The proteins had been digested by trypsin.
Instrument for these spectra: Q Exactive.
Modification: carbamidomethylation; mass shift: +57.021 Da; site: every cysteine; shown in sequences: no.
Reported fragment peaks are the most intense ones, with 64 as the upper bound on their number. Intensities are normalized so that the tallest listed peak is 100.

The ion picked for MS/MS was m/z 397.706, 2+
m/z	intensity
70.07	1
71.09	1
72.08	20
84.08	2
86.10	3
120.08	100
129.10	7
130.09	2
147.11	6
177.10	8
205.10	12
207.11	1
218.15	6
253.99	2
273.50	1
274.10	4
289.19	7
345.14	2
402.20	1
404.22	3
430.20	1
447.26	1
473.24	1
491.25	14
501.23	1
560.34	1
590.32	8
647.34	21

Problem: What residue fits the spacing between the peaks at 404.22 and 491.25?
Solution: The step is 87.03; serine (S) has residue mass 87.03 and matches it.

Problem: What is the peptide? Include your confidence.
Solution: {"FGVSDAAK": 0.99}

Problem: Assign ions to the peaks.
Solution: 72.08: imm(V), 84.08: imm(K-NH3), 120.08: imm(F), 129.10: y1-H2O+, 130.09: y1-NH3+, 147.11: y1+, 177.10: a2+, 205.10: b2+, 218.15: y2+, 274.10: int(SDA), 289.19: y3+, 345.14: int(SDAA), 404.22: y4+, 473.24: y5-H2O+, 491.25: y5+, 590.32: y6+, 647.34: y7+